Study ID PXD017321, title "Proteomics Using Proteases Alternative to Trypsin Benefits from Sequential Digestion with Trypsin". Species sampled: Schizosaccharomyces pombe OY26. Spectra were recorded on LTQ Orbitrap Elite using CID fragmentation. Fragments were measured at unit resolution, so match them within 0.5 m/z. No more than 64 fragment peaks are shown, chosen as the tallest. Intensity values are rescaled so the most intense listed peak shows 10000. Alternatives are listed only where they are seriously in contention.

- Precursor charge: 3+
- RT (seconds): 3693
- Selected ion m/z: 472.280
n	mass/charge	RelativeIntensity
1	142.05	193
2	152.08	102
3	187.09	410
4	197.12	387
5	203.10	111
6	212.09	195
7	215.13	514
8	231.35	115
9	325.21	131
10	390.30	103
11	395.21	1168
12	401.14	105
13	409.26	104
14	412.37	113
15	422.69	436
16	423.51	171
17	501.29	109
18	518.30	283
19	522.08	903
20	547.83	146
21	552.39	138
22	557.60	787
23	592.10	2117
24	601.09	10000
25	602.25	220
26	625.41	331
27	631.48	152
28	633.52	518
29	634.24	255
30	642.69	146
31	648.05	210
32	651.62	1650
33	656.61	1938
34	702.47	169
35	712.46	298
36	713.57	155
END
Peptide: LTSAIKVALQNKE [very high, 99%]
Modifications: none
Molecular formula: C62H111N17O20
Matched intensity: 68%
Cleavages seen: 6 of 12
From protein: Probable pyruvate decarboxylase Pdc101 (pdc101, Q92345)
Taxon: Schizosaccharomyces pombe
Observed mass: 1413.818 Da
Peak annotations:
197.12 → b2-H2O+
215.13 → b2+
518.30 → y4+
522.08 → y9++
557.60 → y10++
592.10 → y11-H2O++
601.09 → y11++
651.62 → y12++
702.47 → y6+